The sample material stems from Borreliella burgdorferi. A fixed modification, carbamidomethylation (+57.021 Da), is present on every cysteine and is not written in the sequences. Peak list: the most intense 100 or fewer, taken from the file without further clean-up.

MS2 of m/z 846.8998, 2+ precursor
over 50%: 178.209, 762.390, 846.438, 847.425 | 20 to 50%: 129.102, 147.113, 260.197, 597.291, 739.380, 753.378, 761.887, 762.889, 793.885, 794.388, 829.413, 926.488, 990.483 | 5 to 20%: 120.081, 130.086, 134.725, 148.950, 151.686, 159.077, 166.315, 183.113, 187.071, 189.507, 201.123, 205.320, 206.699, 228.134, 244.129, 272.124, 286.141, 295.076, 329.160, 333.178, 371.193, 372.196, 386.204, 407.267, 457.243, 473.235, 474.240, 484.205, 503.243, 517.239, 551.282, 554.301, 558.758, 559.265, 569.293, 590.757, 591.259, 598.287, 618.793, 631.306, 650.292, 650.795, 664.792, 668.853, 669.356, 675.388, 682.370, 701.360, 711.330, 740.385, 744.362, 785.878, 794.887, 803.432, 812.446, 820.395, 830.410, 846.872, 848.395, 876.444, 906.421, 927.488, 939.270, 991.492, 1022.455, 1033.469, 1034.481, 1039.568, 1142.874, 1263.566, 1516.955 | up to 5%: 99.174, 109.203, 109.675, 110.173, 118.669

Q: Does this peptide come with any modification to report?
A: Reportable modification: yes; acetylation on the N-terminus, oxidation on M4 and oxidation on M11.

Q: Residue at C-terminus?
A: Lysine, K.

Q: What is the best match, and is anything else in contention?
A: {"(ac)-GEVM(ox)DLNHGQM(ox)FLK": "probable"}

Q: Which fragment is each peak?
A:
147.113 y_1+
260.197 y_2+
407.267 y_3+
554.301 y_4+
739.380 y_6+
876.444 y_7+
990.483 y_8+
129.102 y_1-H2O+
130.086 y_1-NH3+
675.388 y_6-CH4SO+
812.446 y_7-CH4SO+
926.488 y_8-CH4SO+
1039.568 y_9-CH4SO+
120.081 imm. F
740.385 y_6+ isotope
927.488 y_8-CH4SO+ isotope
991.492 y_8+ isotope

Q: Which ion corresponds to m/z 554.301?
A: Identity of m/z 554.301: y_4+ - the last 4 residues (MFLK), charge 1+.

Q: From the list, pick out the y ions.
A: y1, y2, y3, y4, y6, y7 and y8.

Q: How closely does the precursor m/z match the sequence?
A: Theoretical m/z = 846.8896, thus error = +12.0 ppm.